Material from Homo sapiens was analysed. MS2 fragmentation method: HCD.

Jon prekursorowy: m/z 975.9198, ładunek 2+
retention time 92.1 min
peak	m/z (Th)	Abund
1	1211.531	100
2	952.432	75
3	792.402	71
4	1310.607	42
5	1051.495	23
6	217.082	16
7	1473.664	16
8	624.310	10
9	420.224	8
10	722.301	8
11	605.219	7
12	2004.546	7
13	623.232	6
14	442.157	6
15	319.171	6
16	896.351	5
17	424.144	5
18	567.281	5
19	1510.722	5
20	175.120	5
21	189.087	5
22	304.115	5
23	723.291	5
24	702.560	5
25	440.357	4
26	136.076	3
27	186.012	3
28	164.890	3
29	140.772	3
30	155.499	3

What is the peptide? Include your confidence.
SESSSYVC(cam)VC(cam)PAGFTGSR
Certainty: near certain, 99%

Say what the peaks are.
136.076,imm(Y)
175.120,y1
189.087,a2
217.082,b2
304.115,b3
319.171,y3
420.224,y4
567.281,y5
623.232,b6-H2O
624.310,y6
722.301,b7-H2O
792.402,y8
952.432,y9
1051.495,y10
1211.531,y11
1310.607,y12
1473.664,y13

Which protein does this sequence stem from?
Basement membrane-specific heparan sulfate proteoglycan core protein (HSPG2, P98160), residues 3862 to 3879.

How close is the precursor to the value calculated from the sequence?
From the calculated m/z, 975.9197, an error of +0.1 ppm follows.

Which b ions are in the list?
b2 and b3.

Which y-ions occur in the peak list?
y1, y3, y4, y5, y6, y8, y9, y10, y11, y12 and y13.